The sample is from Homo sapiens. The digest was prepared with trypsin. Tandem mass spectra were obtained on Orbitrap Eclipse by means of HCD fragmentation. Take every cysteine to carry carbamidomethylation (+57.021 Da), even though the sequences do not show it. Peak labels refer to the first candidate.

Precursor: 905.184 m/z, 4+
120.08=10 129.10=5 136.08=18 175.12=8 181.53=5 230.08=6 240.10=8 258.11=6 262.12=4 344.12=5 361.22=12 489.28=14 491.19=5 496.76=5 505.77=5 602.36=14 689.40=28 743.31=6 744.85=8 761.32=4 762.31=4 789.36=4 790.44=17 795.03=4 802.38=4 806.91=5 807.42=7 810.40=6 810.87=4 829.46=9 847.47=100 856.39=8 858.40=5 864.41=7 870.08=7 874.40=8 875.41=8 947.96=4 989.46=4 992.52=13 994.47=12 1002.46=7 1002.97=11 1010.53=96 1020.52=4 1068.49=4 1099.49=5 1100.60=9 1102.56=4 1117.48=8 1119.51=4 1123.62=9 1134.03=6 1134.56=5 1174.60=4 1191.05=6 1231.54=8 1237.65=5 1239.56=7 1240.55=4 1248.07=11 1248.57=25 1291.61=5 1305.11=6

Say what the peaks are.
F immonium (120.08), Y immonium (136.08), y1 (175.12), int DN (230.08), b2-H2O (240.10), b2 (258.11), int FN (262.12), int NDN (344.12), y3 (361.22), y4 (489.28), int FNDN (491.19), y9-H2O²⁺ (496.76), y9²⁺ (505.77), y5 (602.36), y6 (689.40), b6-H2O (743.31), b12-H2O²⁺ (744.85), b6 (761.32), y7 (790.44), b13²⁺ (810.40), y8-H2O (829.46), y8 (847.47), b7-H2O (856.39), b22³⁺ (870.08), b7 (874.40), y9-H2O (992.52), b17-NH3²⁺ (994.47), b8 (1002.46), b17²⁺ (1002.97), y9 (1010.53), b9-H2O (1099.49), b9 (1117.48), y10 (1123.62), b20²⁺ (1191.05), b10 (1231.54), y11 (1237.65), b21-NH3²⁺ (1239.56), b21²⁺ (1248.07), b21²⁺ 13C (1248.57)

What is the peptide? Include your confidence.
#1 EQMEKDIQDNKFIEAGQFNDNLYGTSIQSVR (99%)

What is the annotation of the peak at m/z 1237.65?
m/z 1237.65, ion y11, the last 11 residues (NLYGTSIQSVR), charge 1+.

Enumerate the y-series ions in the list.
y1, y3, y4, y5, y6, y7, y8, y9, y10 and y11.

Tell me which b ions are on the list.
b2, b6, b7, b8, b9, b10, b13, b17, b20, b21 and b22.

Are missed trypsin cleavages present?
The peptide has 2, after K5 and K11.